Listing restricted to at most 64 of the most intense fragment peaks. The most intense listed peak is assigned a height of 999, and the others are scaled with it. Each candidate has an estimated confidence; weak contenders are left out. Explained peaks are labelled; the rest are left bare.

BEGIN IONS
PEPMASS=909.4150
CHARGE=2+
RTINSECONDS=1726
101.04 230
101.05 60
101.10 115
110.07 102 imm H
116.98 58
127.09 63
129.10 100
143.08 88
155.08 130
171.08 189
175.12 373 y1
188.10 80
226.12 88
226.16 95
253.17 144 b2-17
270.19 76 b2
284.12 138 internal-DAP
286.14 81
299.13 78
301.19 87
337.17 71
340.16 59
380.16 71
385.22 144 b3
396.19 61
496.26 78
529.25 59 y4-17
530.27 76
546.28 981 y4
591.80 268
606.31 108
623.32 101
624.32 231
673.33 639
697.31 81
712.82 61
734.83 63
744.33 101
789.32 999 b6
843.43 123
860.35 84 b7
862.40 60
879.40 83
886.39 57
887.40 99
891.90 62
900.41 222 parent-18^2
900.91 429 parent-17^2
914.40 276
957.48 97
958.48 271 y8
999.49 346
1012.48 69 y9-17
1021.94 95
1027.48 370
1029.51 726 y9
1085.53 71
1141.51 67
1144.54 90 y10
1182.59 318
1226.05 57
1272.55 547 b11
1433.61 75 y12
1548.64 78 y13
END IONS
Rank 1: LRDC[+57.0215]EDAPVTDSHFR, 99%
Molecular formula: C75H116N24O27S; Mass error: -0.4 ppm; Explained intensity: 49%; Cleavages seen: 7 of 14; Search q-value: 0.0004; Measured neutral mass: 1816.815 Da; Stretches of unproven order: L1-R2, C4-E5, P8-D11, S12-F14

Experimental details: The analysed material came from Mus musculus. The protease used was trypsin. The data were collected using HCD fragmentation.